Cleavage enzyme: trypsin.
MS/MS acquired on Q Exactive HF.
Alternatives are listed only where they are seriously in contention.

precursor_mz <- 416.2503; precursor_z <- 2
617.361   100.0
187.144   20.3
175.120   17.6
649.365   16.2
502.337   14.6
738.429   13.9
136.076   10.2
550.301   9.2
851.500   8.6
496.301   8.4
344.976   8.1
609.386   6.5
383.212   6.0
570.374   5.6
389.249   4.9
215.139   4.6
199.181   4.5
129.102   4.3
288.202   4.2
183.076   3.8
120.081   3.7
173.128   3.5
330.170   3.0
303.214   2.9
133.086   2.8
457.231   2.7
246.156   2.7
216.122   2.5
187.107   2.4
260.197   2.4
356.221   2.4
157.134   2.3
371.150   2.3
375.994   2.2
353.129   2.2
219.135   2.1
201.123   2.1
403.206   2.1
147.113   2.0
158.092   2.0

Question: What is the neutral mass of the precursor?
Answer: Take the m/z, subtract 1.00728, multiply what remains by 2, and you get 830.486 Da.

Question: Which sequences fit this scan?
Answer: TLDLLTR (probable)

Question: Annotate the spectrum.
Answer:
175.120,y1 +R
389.249,y3 +LT
502.337,y4 +L
617.361,y5 +D
215.139,b2 +TL
330.170,b3 +D
158.092,y1-NH3
187.144,a2